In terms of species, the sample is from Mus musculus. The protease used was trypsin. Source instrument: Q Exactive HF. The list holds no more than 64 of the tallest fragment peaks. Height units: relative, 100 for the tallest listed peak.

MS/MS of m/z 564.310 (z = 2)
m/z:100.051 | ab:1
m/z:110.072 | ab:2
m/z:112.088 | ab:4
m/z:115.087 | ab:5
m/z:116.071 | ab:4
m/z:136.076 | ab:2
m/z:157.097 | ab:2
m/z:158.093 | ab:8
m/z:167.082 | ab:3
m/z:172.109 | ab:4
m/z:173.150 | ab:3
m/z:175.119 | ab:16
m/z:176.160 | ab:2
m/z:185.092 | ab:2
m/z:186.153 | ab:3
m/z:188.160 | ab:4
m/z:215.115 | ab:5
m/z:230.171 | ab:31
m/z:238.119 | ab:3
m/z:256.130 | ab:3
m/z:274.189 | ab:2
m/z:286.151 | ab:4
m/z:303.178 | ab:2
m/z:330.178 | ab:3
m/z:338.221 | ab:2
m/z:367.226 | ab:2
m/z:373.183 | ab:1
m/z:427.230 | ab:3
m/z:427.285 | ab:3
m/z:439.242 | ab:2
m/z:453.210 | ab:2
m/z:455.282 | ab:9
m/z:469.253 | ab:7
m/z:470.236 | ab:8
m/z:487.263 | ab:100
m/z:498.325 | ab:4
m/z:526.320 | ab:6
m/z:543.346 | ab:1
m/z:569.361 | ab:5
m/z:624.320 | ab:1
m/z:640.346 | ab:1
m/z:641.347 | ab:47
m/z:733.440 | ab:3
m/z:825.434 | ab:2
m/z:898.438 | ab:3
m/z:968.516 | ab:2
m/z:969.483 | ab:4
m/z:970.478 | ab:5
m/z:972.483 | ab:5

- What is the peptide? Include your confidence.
  [TMT6plex]-PQADPSAGR, probable

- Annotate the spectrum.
  112.088 is immonium R-NH3, 157.097 is int. PS-CO, 158.093 is y(1)-NH3, 167.082 is int. PS-H2O, 175.119 is y(1), 185.092 is int. PS, 215.115 is y(2)-NH3, 230.171 is whole tag, 238.119 is int. PSA-H2O, 256.130 is int. PSA, 286.151 is y(3)-NH3, 303.178 is y(3), 373.183 is y(4)-NH3, 427.285 is a(2), 455.282 is b(2), 469.253 is y(5)-H2O, 470.236 is y(5)-NH3, 487.263 is y(5), 498.325 is a(3), 526.320 is b(3), 624.320 is b(4)-NH3, 641.347 is b(4), 825.434 is b(6)

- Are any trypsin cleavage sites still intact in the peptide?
  Missed sites: 0.

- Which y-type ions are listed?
  y1, y3 and y5.

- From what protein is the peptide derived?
  Wolframin (Wfs1, P56695), residues 46 to 54.

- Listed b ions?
  b2, b3, b4 and b6.